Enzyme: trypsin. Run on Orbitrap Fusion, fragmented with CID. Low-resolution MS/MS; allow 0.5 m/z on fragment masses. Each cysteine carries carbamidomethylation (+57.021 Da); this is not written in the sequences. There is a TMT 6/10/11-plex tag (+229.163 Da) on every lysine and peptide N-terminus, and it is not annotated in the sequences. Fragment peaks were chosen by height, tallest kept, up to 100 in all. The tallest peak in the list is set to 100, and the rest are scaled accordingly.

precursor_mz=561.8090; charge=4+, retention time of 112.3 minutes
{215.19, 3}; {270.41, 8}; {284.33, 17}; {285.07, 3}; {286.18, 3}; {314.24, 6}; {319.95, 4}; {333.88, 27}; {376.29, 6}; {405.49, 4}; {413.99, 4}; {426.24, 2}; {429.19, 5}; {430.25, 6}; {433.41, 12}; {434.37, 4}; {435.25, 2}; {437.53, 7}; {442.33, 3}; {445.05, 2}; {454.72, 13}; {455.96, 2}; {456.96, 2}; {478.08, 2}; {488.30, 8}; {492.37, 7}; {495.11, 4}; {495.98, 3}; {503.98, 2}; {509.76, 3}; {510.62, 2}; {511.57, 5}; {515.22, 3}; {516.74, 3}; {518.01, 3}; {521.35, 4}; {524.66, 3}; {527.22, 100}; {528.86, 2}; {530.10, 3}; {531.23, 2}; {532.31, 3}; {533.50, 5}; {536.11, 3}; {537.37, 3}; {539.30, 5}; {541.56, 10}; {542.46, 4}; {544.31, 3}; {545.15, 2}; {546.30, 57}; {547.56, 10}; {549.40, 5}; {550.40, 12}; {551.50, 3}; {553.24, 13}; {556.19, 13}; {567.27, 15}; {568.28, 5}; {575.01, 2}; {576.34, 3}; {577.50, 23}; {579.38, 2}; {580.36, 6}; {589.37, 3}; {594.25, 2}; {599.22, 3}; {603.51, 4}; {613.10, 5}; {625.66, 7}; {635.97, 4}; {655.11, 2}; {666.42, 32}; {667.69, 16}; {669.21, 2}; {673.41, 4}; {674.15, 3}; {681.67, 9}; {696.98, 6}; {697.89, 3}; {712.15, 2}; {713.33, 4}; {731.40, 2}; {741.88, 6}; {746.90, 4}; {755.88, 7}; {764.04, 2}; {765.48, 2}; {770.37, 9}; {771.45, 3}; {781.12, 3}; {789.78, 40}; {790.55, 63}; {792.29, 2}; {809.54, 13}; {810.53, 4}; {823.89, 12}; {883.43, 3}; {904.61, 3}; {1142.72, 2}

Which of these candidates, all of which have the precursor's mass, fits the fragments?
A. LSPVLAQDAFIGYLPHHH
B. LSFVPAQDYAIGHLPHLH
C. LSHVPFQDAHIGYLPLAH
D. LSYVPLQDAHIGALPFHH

C, LSHVPFQDAHIGYLPLAH. Matching the b and y ions to the spectrum gives 6 for A, 8 for B, 29 for C and 9 for D.

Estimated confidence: 0.99
Ions assigned: {"b3^2+": 284.33, "b4^2+": 333.88, "b2": 430.25, "b10^3+": 454.72, "y14^3+": 527.22, "a3": 539.30, "y10^2+": 546.30, "y5": 550.40, "y5 M+1": 551.50, "b3": 567.27, "b3 M+1": 568.28, "b8^2+": 577.50, "b4": 666.42, "y12^2+ or b16-H2O^3+": 667.69, "b10^2+": 681.67, "y6": 713.33, "y7": 770.37, "y7 M+1": 771.45, "y14^2+": 789.78, "y8": 883.43}